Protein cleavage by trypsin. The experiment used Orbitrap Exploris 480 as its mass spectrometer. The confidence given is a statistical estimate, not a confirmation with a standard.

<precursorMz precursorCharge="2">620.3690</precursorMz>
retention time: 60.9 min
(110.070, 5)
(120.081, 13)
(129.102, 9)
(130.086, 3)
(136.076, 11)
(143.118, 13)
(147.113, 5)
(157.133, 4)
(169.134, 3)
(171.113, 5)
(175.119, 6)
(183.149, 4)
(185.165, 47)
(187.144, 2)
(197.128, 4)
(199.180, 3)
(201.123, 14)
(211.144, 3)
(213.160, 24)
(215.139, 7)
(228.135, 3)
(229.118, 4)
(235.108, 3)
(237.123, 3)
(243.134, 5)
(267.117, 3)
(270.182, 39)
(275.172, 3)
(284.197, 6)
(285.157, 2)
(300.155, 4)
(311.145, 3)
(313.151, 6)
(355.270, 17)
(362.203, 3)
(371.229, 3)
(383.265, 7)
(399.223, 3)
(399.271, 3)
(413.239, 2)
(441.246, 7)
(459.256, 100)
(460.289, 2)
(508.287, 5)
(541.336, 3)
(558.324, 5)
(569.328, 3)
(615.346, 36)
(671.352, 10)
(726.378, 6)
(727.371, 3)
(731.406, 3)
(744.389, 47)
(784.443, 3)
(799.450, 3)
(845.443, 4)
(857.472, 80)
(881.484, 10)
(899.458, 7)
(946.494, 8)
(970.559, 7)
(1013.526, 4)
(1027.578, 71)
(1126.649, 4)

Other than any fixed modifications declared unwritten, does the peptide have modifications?
No, nothing to report.

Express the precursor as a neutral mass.
1238.723 Da, obtained as 2 × (m/z − 1.00728).

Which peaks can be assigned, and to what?
y1-H2O (129.102), y1-NH3 (130.086), internal GI-CO (143.118), y1 (147.113), internal VP-CO (169.134), internal GI (171.113), a2 (185.165), internal VP (197.128), y2-NH3 (201.123), b2 (213.160), internal LE-CO (215.139), internal LE (243.134), b3 (270.182), y3 (275.172), internal GIL (284.197), internal LEG (300.155), internal PSGA (313.151), a4 (355.270), y4 (362.203), b4 (383.265), internal LEGV (399.223), internal GILE (413.239), y5-H2O (441.246), y5 (459.256), y6 (558.324), y7 (615.346), y8-H2O (726.378), y8 (744.389), y9 (857.472), y10 (970.559), y11 (1027.578), y12 (1126.649)

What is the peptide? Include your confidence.
LVGILEGVPSGAK
Probability: 0.99

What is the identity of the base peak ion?
m/z 459.256, ion y5, the last 5 residues (PSGAK), charge 1+.